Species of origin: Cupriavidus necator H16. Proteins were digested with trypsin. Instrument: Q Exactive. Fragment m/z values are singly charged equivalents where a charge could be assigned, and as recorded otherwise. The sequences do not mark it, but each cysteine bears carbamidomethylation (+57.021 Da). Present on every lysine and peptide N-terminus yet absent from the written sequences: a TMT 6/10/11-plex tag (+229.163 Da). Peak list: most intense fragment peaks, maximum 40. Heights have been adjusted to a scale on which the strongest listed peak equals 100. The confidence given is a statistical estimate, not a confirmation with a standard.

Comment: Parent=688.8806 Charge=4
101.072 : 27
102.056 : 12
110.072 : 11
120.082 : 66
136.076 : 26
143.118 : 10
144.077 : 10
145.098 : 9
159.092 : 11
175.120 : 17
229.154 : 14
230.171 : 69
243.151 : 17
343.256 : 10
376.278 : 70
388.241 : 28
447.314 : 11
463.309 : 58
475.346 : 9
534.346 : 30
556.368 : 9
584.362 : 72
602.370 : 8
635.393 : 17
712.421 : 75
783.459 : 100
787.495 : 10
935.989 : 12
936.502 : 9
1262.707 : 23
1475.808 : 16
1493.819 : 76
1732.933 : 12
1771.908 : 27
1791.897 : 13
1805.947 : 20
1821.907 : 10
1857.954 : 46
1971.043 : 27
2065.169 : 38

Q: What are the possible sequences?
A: GTPVQAVVYDPTRDELFTASK (near certain, 99%)

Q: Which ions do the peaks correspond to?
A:
- 101.072: immonium Q
- 102.056: immonium E
- 120.082: immonium F
- 136.076: immonium Y
- 230.171: tag ion
- 376.278: y1
- 388.241: b2
- 463.309: y2
- 534.346: y3
- 556.368: a4
- 584.362: b4
- 635.393: y4
- 712.421: b5
- 783.459: b6
- 935.989: y14^2+
- 1475.808: y11-H2O
- 1493.819: y11
- 1771.908: y13
- 1857.954: b15
- 1971.043: b16